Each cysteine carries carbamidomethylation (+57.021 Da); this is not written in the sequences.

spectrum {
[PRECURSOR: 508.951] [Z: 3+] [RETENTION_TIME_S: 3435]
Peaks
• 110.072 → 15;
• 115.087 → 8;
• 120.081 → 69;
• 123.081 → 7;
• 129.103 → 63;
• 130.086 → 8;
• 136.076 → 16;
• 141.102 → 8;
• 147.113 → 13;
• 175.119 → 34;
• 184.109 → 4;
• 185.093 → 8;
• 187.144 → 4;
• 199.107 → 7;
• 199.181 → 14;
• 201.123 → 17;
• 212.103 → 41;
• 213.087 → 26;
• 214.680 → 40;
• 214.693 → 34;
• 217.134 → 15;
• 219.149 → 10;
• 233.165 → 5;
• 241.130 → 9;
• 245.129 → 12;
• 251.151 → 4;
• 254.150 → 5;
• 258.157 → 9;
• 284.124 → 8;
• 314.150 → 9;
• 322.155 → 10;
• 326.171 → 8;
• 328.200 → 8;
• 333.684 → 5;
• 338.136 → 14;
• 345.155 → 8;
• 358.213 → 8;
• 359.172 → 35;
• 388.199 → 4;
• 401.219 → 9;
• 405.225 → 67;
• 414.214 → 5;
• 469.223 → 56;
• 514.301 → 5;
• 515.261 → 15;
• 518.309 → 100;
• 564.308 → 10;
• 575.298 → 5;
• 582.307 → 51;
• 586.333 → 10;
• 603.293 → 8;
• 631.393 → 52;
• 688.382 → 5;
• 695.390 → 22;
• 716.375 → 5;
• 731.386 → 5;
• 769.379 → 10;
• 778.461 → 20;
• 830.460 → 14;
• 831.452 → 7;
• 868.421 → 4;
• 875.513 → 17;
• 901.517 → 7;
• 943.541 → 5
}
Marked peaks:
- Imm-F, 120.081
- y1, 175.119
- y2-CH4SO, 258.157
- y2, 322.155
- b6-NH3(2+), 333.684
- PFL internal, 358.213
- PNF internal, 359.172
- y3-CH4SO, 405.225
- y3, 469.223
- y4-CH4SO, 518.309
- y4, 582.307
- b5, 586.333
- PNFPF internal, 603.293
- y5-CH4SO, 631.393
- y5, 695.390
- PNFPFL internal, 716.375
- y6-CH4SO, 778.461
- b7, 830.460
- y7-CH4SO, 875.513
- b8, 943.541
Proposed sequence: VKPNFPFLLFM(ox)R, 99%
Modifications: oxidation on M11
Explained intensity: 53%
Protein match: G patch domain-containing protein 8 (GPATCH8, Q9UKJ3)
Species: Homo sapiens
Measured neutral mass: 1523.831 Da

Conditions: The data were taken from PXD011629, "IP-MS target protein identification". Experimental condition: material: SDS-PAGE gel band of immunoprecipitate; treatment: immunoprecipitation with monoclonal antibody; extract: antibody pull-down, in-gel digest. Protein cleavage by trypsin. Precursors were fragmented using HCD.